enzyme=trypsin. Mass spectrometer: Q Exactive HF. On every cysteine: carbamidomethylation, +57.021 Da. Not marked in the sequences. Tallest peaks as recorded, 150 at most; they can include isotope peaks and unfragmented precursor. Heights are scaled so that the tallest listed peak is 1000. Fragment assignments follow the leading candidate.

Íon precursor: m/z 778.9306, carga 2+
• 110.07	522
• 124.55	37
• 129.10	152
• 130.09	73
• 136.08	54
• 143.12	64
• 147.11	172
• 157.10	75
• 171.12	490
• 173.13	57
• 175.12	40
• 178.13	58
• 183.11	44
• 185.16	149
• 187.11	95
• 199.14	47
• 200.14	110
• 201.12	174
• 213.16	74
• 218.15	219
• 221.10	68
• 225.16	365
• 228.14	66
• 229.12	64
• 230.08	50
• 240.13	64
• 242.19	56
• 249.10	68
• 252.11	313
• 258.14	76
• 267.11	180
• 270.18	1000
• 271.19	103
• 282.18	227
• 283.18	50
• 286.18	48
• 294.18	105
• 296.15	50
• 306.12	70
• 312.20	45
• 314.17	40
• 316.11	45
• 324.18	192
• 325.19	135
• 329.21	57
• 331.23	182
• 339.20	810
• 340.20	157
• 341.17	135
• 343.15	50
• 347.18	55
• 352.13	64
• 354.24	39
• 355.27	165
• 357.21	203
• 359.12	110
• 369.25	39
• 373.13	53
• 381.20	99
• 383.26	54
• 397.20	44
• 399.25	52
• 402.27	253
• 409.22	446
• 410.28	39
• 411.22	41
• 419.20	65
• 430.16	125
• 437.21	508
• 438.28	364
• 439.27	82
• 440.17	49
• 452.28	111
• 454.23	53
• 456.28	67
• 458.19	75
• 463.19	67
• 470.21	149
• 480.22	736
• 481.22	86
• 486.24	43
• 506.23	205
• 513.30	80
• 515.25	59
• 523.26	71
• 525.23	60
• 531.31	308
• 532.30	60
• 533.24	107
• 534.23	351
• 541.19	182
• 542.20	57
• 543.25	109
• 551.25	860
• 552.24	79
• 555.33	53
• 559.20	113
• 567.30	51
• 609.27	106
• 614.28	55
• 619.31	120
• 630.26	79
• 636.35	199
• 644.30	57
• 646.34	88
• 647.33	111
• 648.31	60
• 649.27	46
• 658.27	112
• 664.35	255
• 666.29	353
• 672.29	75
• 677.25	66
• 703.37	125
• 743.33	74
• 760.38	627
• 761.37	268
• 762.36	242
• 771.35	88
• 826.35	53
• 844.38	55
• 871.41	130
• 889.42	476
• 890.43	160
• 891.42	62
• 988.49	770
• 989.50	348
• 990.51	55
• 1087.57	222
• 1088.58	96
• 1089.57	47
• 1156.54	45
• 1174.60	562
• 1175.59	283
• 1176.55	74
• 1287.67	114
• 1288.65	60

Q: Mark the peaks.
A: 270.18: b3 | 988.49: y10 | 760.38: y8 | 1174.60: y12 | 889.42: y9 | 989.50: y10 isotope | 531.31: y5 | 402.27: y4 | 1087.57: y11 | 218.15: y2 | 357.21: int. GVIS | 331.23: y3 | 201.12: y2-NH3 | 147.11: y1 | 890.43: y9 isotope | 129.10: y1-H2O | 871.41: y9-H2O | 703.37: y7 | 1287.67: y13 | 452.28: b5-H2O | 200.14: y2-H2O | 359.12: int. EGGD | 271.19: b3 isotope | 646.34: y6 | 513.30: y5-H2O | 130.09: y1-NH3 | 143.12: a2 | 242.19: a3 | 373.13: int. GDEA | 486.24: y10-NH3++ | 314.17: int. EAL

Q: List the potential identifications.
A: IGVISVVEGGDEALAK, almost certain, 99%